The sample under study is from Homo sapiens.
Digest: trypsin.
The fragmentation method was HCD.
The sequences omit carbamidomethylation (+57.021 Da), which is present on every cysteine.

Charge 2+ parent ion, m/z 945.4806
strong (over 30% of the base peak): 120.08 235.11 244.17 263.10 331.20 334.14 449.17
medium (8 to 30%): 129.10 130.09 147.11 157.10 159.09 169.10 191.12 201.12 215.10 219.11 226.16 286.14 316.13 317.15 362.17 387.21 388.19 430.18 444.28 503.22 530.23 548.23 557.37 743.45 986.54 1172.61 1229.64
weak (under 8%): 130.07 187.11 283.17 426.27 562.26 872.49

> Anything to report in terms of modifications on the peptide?
The answer is no.

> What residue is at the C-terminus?
Lysine (K)

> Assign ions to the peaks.
y1 +K = 147.11 | y2 +P = 244.17 | y3 +S = 331.20 | y4 +I = 444.28 | y5 +I = 557.37 | y6 +W = 743.45 | y7 +E = 872.49 | y8 +N = 986.54 | y9 +W = 1172.61 | y10 +G = 1229.64 | b2 +VD = 215.10 | b3 +F = 362.17 | b5 +AD = 548.23 | y1-H2O = 129.10 | y1-NH3 = 130.09 | y2-H2O = 226.16 | y4-H2O = 426.27 | b5-H2O = 530.23 | a2 = 187.11 | internal-FA-CO = 191.12 | internal-IS = 201.12 | internal-FA = 219.11 | internal-DF-CO = 235.11 | internal-DF = 263.10 | internal-DIG = 286.14 | internal-EW = 316.13 | internal-DFA = 334.14 | internal-WNE = 430.18 | internal-DFAD = 449.17 | imm. F = 120.08 | imm. W = 159.09

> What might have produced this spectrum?
VDFADIGWNEWIISPK
Probability: 0.99

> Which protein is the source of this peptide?
Growth/differentiation factor 10 (GDF10, P55107), residues 383 to 398.

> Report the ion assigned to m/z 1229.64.
The m/z 1229.64 peak is y10, meaning the last 10 residues (GWNEWIISPK), charge 1+.

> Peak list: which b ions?
b2, b3 and b5.

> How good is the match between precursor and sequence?
The calculated value is m/z 945.4753, and the resulting error is +5.7 ppm.